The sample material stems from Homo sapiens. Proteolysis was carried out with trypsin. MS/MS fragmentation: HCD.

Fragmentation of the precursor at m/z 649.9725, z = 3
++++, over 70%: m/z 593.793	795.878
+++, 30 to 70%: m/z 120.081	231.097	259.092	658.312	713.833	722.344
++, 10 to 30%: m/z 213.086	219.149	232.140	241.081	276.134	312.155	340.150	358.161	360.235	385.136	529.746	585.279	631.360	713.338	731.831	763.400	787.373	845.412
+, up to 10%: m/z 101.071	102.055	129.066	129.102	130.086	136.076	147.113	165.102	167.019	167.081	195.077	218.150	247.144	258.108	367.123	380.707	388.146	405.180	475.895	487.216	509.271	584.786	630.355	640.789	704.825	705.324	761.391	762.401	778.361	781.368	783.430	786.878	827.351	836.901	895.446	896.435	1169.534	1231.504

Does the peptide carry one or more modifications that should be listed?
No, none to report.

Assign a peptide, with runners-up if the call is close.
{"EEVFQEPAEEERDGRK": "confident, 99%"}

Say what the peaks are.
{"593.793": "y10(2+)", "795.878": "y13(2+)", "120.081": "immonium F", "658.312": "y11(2+)", "259.092": "b2", "722.344": "y12(2+)", "713.833": "y12-NH3(2+)", "231.097": "a2", "845.412": "y14(2+)", "241.081": "b2-H2O", "360.235": "y3", "340.150": "b3-H2O", "276.134": "FQ internal", "631.360": "y5", "585.279": "y10-NH3(2+)", "358.161": "b3", "219.149": "VF-CO internal", "787.373": "y13-H2O(2+) isotope", "713.338": "y12-H2O(2+)", "102.055": "a1", "147.113": "y1", "129.102": "y1-H2O", "584.786": "y10-H2O(2+)", "786.878": "y13-H2O(2+)", "258.108": "QE internal", "487.216": "b4-H2O", "130.086": "y1-NH3", "380.707": "y6(2+)", "101.071": "immonium Q", "836.901": "y14-NH3(2+)", "247.144": "VF internal"}